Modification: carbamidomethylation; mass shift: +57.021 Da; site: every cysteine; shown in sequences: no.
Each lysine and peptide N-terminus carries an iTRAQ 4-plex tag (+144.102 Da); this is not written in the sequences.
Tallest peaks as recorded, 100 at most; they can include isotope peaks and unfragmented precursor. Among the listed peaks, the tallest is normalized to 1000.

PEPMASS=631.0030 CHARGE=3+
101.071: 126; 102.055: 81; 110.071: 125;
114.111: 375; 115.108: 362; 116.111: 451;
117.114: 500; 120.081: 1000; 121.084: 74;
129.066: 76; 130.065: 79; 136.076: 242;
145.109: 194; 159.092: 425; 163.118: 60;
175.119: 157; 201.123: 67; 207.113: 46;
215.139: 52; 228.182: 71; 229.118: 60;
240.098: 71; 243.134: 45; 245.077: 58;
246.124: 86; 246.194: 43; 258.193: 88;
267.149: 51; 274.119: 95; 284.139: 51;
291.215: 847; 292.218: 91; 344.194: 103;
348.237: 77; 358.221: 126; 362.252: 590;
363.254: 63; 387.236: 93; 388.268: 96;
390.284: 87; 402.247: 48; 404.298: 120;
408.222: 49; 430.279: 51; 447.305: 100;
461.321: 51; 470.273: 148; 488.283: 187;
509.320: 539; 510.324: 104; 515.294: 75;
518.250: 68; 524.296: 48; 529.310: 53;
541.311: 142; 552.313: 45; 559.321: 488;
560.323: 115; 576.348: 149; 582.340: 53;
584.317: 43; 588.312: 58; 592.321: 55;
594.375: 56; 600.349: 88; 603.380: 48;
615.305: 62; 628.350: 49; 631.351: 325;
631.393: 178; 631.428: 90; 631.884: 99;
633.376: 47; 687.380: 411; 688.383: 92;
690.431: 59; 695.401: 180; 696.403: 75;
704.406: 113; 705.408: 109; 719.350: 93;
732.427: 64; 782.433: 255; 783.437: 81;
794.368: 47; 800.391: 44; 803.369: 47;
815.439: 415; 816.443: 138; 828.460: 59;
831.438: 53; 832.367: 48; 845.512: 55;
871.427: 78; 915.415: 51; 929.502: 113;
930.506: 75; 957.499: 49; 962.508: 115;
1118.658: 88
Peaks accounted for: 291.215 y1, 362.252 y2, 509.320 y3, 695.401 y4, 782.433 y5, 929.502 y6, 258.193 b1, 387.236 b2, 488.283 b3, 559.321 b4, 687.380 b5, 815.439 b6, 962.508 b7, 470.273 b3-H2O, 541.311 b4-H2O, 246.124 SW-CO internal, 274.119 SW internal, 101.071 immonium Q, 102.055 immonium E, 120.081 immonium F, 159.092 immonium W, 145.109 cleaved tag, 114.111 reporter ion, 115.108 reporter ion, 116.111 reporter ion, 117.114 reporter ion, 121.084 immonium F 13C, 292.218 y1 13C, 363.254 y2 13C, 510.324 y3 13C, 560.323 b4 13C, 688.383 b5 13C, 696.403 y4 13C, 783.437 y5 13C, 816.443 b6 13C, 930.506 y6 13C
Matches:
1. IETAQQFFSWFAK (99%)
Elemental formula: C86[13C]6H131N19[15N]2O22
Calculated mass: 1889.9920 Da
Precursor mass error: -2.5 ppm
Share of listed intensity explained: 65%
Backbone bonds with an ion: 12 of 12
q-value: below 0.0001
Protein's organism: Mus musculus
Measured neutral mass: 1889.987 Da

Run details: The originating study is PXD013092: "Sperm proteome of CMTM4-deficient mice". The material is from Mus musculus. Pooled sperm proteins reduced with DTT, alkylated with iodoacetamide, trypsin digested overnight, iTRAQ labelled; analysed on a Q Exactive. Sample details: material: sperm; itraq mix: Cmtm4 knockout and wild type. Cleaved with trypsin. Instrument: Q Exactive.